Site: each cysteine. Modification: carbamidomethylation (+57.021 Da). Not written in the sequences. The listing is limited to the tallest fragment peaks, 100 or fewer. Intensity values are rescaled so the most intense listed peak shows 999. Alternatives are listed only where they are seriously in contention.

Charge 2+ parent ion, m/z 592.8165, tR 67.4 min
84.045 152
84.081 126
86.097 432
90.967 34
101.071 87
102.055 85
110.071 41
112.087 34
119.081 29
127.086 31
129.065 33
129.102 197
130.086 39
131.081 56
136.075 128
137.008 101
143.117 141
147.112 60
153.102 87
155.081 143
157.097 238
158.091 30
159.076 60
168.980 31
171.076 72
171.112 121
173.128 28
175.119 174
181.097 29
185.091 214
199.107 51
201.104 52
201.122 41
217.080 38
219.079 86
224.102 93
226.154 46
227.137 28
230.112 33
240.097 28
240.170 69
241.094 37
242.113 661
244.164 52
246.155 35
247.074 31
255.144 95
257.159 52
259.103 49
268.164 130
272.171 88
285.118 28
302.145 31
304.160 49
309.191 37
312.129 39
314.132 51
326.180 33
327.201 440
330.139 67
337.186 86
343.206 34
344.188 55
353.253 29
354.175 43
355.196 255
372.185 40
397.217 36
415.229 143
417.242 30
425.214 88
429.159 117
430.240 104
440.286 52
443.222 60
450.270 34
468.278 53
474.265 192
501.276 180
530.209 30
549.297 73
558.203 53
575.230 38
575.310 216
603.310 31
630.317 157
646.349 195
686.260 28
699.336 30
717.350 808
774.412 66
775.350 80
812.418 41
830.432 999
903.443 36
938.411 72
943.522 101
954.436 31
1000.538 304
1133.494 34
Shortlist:
#1 SPGIISQ[Deamidated]ASAPR: almost certain
Modified residues: deamidation on Q7 | Molecular formula: C50H85N15O18 | Bonds covered: 11 of 11 | Order not shown by the fragments: none
Labelled peaks:
86.097  imm L/I
112.087  imm R-NH3
127.086  internal PG-CO
131.081  internal AS-CO
143.117  internal GI-CO
155.081  internal PG
157.097  a2
158.091  y1-NH3
159.076  internal AS
171.112  internal GI
173.128  internal IS-CO
175.119  y1
185.091  b2
201.122  internal IS
217.080  internal SQ[Deamidated]
224.102  b3-H2O
230.112  internal ASA
242.113  b3
255.144  y2-NH3
268.164  internal PGI
272.171  y2
326.180  y3-NH3
327.201  a4
337.186  b4-H2O
343.206  y3
355.196  b4
430.240  y4
440.286  a5
450.270  b5-H2O
468.278  b5
501.276  y5
549.297  y11^2
630.317  y6
699.336  y7-H2O
717.350  y7
812.418  y8-H2O
830.432  y8
943.522  y9
1000.538  y10

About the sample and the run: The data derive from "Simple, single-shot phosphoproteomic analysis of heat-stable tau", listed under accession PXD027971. Species in the dataset: Macaca mulatta and Rattus norvegicus. The study develops an antibody-free, single-shot LC-MS/MS method to profile phosphorylation across the whole heat-stable tau protein, first in young versus aged rat frontal cortex and then in rhesus macaque prefrontal cortex. Macaques of different ages, young (<18 years) and aged (>18 years), including an aged animal with known low tau phosphorylation, were analysed. Each sample was run as total lysate and after TiO2 phosphopeptide enrichment, using either DTT or TCEP reduction. Heat-stable (boiled, high salt, beta-mercaptoethanol) brain lysate; DTT or TCEP reduction, iodoacetamide alkylation, trypsin digestion, C18 desalting; total or TiO2-enriched phosphopeptides; nanoAcquity C18 140 min gradient, Q Exactive Plus, top-20 DDA HCD. The sample: material: dorsolateral prefrontal cortex; time: 15.5 years of age; age group: young; extract: heat-stable fraction, total lysate (unenriched). Protein digestion was performed with trypsin.